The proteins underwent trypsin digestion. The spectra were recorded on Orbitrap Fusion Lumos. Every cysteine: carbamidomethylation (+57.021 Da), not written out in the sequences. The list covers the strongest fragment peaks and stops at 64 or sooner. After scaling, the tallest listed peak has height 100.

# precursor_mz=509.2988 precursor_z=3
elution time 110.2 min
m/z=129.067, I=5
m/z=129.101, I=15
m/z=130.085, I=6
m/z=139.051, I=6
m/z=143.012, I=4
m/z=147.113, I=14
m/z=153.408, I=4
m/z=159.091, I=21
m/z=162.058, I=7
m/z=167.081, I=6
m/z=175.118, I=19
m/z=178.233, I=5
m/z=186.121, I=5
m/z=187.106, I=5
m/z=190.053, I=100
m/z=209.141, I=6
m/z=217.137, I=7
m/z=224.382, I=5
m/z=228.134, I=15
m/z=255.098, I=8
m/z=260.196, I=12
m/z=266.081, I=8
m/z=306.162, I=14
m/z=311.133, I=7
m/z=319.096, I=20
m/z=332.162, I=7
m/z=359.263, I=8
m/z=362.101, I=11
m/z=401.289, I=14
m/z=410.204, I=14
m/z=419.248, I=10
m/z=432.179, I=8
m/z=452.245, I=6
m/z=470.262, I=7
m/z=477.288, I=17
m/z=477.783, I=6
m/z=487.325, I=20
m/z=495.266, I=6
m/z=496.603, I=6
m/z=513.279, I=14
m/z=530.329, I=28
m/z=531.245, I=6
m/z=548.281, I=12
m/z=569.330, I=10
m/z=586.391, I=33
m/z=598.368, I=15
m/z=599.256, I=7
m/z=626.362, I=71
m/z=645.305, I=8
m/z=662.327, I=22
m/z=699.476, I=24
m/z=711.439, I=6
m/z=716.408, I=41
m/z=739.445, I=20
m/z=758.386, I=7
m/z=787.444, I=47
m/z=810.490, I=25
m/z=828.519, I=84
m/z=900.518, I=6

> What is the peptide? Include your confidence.
RPSATLIAWELLR [high, 99%]

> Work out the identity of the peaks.
626.36 [b6]; 787.44 [y6]; 716.41 [y5]; 530.33 [y4]; 810.49 [b8]; 159.09 [W immonium]; 739.45 [b7]; 175.12 [y1]; 598.37 [a6]; 401.29 [y3]; 513.28 [b5]; 470.26 [int PSATL]; 900.52 [y7]; 495.27 [b5-H2O]